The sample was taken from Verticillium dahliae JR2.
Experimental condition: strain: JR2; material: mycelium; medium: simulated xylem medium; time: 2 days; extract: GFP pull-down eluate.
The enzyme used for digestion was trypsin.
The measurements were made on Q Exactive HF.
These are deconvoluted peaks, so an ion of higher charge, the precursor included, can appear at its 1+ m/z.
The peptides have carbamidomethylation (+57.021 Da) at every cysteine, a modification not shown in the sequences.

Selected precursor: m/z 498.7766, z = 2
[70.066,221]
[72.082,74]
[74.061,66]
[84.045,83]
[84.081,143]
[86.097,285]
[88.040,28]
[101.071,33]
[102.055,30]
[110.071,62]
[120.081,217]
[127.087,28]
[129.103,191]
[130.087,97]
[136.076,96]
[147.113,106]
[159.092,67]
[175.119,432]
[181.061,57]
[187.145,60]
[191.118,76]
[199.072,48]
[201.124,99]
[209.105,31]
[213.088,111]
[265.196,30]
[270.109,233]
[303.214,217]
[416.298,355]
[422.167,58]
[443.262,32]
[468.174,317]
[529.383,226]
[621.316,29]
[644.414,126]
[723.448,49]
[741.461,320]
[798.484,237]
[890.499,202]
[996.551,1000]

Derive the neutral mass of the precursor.
Neutral mass: 995.539 Da; formula: (m/z − 1.00728) × 2.

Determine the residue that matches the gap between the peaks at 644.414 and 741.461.
For a gap of 97.047, the match is proline (P), with residue mass 97.053.

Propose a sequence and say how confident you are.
{"(-17.03)-QSGPDLLKR": "99%"}

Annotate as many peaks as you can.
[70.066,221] [imm(P)]
[72.082,74] [none]
[74.061,66] [none]
[84.045,83] [a1]
[84.081,143] [imm(K-NH3)]
[86.097,285] [imm(L/I)]
[88.040,28] [imm(D)]
[101.071,33] [imm(Q)]
[102.055,30] [none]
[110.071,62] [none]
[120.081,217] [none]
[127.087,28] [none]
[129.103,191] [none]
[130.087,97] [none]
[136.076,96] [none]
[147.113,106] [none]
[159.092,67] [none]
[175.119,432] [y1]
[181.061,57] [b2-H2O]
[187.145,60] [none]
[191.118,76] [none]
[199.072,48] [b2]
[201.124,99] [none]
[209.105,31] [none]
[213.088,111] [internal PD]
[265.196,30] [y4++]
[270.109,233] [internal GPD]
[303.214,217] [y2]
[416.298,355] [y3]
[422.167,58] [none]
[443.262,32] [y8++]
[468.174,317] [b5]
[529.383,226] [y4]
[621.316,29] [none]
[644.414,126] [y5]
[723.448,49] [y6-H2O]
[741.461,320] [y6]
[798.484,237] [y7]
[890.499,202] [none]
[996.551,1000] [p]

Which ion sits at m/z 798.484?
The signal at m/z 798.484 is annotated y7: the last 7 residues (GPDLLKR), charge 1+.

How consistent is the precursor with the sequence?
The error is -1.4 ppm, given a calculated m/z of 498.7773.

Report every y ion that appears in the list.
y1, y2, y3, y4, y5, y6, y7 and y8.